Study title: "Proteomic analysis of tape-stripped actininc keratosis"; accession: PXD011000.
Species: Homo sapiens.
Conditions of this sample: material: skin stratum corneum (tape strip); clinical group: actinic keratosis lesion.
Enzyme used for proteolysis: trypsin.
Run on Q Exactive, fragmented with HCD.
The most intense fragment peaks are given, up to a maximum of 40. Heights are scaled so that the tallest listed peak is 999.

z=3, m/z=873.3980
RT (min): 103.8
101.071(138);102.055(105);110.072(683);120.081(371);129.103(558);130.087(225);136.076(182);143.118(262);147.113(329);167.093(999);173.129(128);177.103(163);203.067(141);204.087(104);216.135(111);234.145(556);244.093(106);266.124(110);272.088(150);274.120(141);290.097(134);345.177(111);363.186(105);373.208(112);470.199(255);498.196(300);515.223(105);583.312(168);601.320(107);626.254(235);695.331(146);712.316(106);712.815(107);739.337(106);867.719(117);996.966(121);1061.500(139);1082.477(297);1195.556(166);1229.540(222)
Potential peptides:
#1 SDSAHQIDEVLH(cam)FNEFSQNESK	90%
Mods: carbamidomethylation on H12; Chemical formula: C111H164N32O42; Precursor error: +1.6 ppm; Intensity explained: 70%; Bonds covered: 11 of 21; Source protein: Serpin B12 (SERPINB12, Q96P63); Residues: 48-69; Species: Homo sapiens; Measured neutral mass: 2617.172 Da
Labelled peaks: 101.071 [immonium Q] | 102.055 [immonium E] | 110.072 [immonium H] | 120.081 [immonium F] | 129.103 [y1-H2O] | 130.087 [y1-NH3] | 147.113 [y1] | 203.067 [b2] | 216.135 [y2-H2O] | 234.145 [y2] | 244.093 [internal NE] | 266.124 [internal HQ] | 272.088 [b3-H2O] | 290.097 [b3] | 345.177 [y3-H2O] | 363.186 [y3] | 470.199 [a5] | 498.196 [b5] | 626.254 [b6] | 695.331 [b12++] | 712.316 [y11++] | 712.815 [y11++ iso1] | 739.337 [b7] | 867.719 [precursor-NH3+++] | 996.966 [y16++] | 1082.477 [b10] | 1195.556 [b11] | 1229.540 [y10]